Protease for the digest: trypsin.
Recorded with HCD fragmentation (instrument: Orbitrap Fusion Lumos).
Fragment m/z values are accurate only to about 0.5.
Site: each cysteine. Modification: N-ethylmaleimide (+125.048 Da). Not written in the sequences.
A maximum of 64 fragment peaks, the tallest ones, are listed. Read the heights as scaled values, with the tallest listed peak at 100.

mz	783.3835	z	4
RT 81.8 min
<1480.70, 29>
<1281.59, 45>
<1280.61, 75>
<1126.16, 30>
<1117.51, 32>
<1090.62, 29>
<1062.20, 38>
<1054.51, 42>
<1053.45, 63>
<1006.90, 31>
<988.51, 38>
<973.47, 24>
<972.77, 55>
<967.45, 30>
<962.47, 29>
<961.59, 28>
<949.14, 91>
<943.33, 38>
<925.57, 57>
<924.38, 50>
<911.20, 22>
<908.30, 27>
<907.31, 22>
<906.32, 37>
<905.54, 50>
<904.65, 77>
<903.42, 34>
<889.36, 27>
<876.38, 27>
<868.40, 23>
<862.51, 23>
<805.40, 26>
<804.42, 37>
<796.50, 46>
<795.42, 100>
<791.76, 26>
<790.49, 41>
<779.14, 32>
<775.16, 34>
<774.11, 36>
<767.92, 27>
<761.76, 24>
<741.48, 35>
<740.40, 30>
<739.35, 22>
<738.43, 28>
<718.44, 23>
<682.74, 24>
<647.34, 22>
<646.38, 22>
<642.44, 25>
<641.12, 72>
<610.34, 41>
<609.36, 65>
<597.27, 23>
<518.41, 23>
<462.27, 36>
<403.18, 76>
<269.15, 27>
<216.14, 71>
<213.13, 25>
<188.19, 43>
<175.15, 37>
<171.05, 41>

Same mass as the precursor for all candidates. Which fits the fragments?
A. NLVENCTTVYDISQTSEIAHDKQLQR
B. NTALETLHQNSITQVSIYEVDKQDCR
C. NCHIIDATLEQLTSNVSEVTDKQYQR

NTALETLHQNSITQVSIYEVDKQDCR, listed as B. In terms of matched b and y ions, the counts are 7 for A, 24 for B and 6 for C.

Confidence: 99%
Fragment ions: 175.15 -> y1 | 188.19 -> a2 | 216.14 -> b2 | 269.15 -> b3-H2O | 403.18 -> y2 | 518.41 -> y3 | 646.38 -> y4 | 779.14 -> prec-H2O++++ | 790.49 -> y12++ | 862.51 -> b8-H2O | 868.40 -> y21+++ | 889.36 -> y6 | 911.20 -> y22+++ | 949.14 -> y23+++ | 961.59 -> y15++ | 972.77 -> y24+++ | 988.51 -> y7 | 1062.20 -> y17++ | 1117.51 -> y8 | 1126.16 -> y18++ | 1280.61 -> y9 | 1281.59 -> y9 iso1 | 1480.70 -> y11